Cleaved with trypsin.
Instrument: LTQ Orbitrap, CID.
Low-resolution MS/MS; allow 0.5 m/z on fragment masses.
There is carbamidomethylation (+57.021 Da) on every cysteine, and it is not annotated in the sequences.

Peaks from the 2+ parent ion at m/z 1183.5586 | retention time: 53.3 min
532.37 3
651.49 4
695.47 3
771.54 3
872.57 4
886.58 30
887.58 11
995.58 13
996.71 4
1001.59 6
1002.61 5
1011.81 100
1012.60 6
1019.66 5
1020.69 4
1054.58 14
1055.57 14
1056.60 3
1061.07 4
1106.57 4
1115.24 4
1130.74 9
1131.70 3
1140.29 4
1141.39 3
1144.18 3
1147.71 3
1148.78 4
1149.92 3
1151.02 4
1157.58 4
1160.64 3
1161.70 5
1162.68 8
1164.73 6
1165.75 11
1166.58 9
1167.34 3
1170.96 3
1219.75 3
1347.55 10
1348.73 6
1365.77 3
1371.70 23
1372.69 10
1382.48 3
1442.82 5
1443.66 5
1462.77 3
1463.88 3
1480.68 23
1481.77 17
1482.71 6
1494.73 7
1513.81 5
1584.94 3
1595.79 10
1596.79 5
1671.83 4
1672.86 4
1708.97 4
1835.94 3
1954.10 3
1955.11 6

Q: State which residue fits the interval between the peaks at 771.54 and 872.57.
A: Measured gap 101.03 versus residue mass 101.05: a match to threonine (T).

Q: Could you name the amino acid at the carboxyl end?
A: Lysine (K)

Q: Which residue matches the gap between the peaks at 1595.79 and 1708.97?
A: That is a gap of 113.18, so it matches leucine or isoleucine (L/I) (residue mass 113.08).

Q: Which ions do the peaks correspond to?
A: {"y5": 532.37, "y9": 886.58, "y14": 1494.73, "y15": 1595.79, "y16": 1708.97, "y19": 1954.10, "y21^2": 1115.24, "b7": 771.54, "b8": 872.57, "b9": 1019.66, "b10": 1106.57, "b12": 1365.77, "b13": 1480.68, "b11-H2O": 1219.75, "b13-H2O": 1462.77, "y13 or b12-H2O": 1347.55, "y9 isotope": 887.58, "b9 isotope": 1020.69, "b13-H2O isotope": 1463.88, "b13 isotope": 1481.77, "y15 isotope": 1596.79}

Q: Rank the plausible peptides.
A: HFQGTSITFSMQDGPEAGQTVK
Probability correct: 0.99
Close rivals: none found

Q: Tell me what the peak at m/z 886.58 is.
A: The ion at m/z 886.58 is y9, corresponding to the last 9 residues (GPEAGQTVK), charge 1+.

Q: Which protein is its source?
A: Bis(5'-adenosyl)-triphosphatase (Fhit, O89106), residues 72 to 93.

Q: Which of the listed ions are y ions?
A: y5, y9, y14, y15, y16, y19 and y21.